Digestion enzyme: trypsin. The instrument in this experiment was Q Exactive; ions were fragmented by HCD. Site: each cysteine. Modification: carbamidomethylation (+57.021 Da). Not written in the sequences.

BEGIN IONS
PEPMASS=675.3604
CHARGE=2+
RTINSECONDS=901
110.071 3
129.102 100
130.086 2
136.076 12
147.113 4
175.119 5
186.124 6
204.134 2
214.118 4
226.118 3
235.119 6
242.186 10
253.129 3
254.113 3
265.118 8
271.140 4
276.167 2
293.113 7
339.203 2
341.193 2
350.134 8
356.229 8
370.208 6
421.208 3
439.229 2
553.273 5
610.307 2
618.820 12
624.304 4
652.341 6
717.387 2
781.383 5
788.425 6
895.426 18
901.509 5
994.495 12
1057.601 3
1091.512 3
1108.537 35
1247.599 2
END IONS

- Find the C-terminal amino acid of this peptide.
  Lysine (K).

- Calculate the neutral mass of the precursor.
  1348.706 Da. Working: subtract the proton mass 1.00728 from the m/z, then multiply by 2.

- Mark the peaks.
  147.113 y1 +K
717.387 y7
788.425 y8 +A
901.509 y9 +I
1057.601 y11 +GV
293.113 b2 +YE
350.134 b3 +G
129.102 y1-H2O
130.086 y1-NH3
265.118 a2
136.076 immonium Y

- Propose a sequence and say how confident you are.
  YEGVIANKADAAK
Probability: 99%
Lower-ranked matches: none in contention

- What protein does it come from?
  Diaminopimelate decarboxylase (lysA, A3DD89, Acetivibrio thermocellus), residues 339 to 351.

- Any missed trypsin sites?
  1 skipped, after K8.